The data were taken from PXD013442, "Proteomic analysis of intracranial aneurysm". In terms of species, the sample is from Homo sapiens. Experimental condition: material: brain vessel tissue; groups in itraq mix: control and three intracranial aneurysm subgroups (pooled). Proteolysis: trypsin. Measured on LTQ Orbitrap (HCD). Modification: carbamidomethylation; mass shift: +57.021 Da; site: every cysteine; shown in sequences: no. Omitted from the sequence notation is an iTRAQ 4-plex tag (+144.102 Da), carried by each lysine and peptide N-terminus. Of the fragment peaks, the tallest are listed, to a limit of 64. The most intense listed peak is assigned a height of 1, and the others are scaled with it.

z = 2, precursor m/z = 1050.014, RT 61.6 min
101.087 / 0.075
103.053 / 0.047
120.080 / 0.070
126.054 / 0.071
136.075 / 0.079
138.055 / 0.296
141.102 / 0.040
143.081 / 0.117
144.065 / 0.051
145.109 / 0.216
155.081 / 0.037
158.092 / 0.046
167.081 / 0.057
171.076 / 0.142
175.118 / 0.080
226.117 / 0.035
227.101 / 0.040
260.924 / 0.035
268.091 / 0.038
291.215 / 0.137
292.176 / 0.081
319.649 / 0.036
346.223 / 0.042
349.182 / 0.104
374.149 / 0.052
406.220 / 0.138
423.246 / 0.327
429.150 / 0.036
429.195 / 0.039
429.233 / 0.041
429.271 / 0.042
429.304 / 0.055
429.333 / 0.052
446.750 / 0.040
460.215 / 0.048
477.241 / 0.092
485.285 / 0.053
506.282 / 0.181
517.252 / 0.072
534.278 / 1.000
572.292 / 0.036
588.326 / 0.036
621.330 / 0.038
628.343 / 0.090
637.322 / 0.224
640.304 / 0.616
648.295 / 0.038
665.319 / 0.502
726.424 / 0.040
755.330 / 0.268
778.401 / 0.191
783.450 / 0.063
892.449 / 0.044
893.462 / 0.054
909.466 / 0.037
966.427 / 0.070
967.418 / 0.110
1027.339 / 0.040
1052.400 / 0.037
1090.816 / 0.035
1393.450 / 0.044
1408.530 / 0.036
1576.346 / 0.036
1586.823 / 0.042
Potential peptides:
1. FNQMLNQIPNDYQSSR (prob. 99%)
Modifications: only the fixed ones
Formula: C87[13C]3H139N26[15N]O29S
Theoretical neutral mass: 2098.0024 Da
Bonds covered: 12 of 15
Order not fixed by the main ion series: Q7-I8, P9-N10
Marked peaks: 175.118 is y_1 | 349.182 is y_3 | 477.241 is y_4 | 640.304 is y_5 | 755.330 is y_6 | 966.427 is y_8 | 292.176 is b_1 | 406.220 is b_2 | 534.278 is b_3 | 665.319 is b_4 | 778.401 is b_5 | 892.449 is b_6 | 158.092 is y_1-NH3 | 460.215 is y_4-NH3 | 517.252 is b_3-NH3 | 648.295 is b_4-NH3 | 506.282 is a_3 | 637.322 is a_4 | 374.149 is internal NQM | 120.080 is imm. F | 136.075 is imm. Y | 145.109 is intact tag